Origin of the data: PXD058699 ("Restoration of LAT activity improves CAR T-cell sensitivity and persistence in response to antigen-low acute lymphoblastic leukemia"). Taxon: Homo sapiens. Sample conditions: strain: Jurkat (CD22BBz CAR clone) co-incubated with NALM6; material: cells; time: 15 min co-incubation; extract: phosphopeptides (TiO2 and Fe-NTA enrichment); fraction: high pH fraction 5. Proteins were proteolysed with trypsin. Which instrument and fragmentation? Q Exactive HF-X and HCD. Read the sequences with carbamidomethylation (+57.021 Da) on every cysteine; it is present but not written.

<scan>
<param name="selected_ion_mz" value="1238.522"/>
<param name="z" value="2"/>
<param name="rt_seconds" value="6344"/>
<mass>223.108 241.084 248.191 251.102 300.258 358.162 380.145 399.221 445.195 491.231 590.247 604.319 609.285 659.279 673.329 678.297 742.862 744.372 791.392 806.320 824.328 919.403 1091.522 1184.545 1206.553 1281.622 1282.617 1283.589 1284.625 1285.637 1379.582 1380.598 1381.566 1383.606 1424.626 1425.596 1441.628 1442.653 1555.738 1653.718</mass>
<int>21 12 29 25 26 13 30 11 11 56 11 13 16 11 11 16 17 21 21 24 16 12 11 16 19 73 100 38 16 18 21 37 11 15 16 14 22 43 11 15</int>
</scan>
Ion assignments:
| m/z | ion |
|---|---|
| 491.231 | y4 |
| 604.319 | y5 +L |
| 1379.582 | y12 |
| 251.102 | b2 +SY |
| 380.145 | b3 +E |
| 824.328 | b7 |
| 673.329 | y6-H3PO4 |
| 744.372 | y7-H3PO4 |
| 1184.545 | y11-H3PO4 |
| 1281.622 | y12-H3PO4 |
| 1441.628 | y13-H3PO4 |
| 590.247 | b5-H2O |
| 806.320 | b7-H2O |
| 919.403 | b8-H2O |
| 223.108 | a2 |
| 358.162 | internal-EID |
| 445.195 | internal-EIDS |
| 609.285 | internal-PPDDLA |
| 1282.617 | y12-H3PO4 iso1 |
Candidates:
#1 SYEIDSEICPPDDLAS[+79.9663]LPSCK	0.99
Calculated monoisotopic mass: 2475.0223 Da | Cleavages seen: 6 of 20 | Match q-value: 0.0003 | Protein's organism: Homo sapiens | Measured neutral mass: 2475.029 Da | Order not fixed by the main ion series: S1-Y2, I4-E7, I8-C9, P10-S16, P18-K21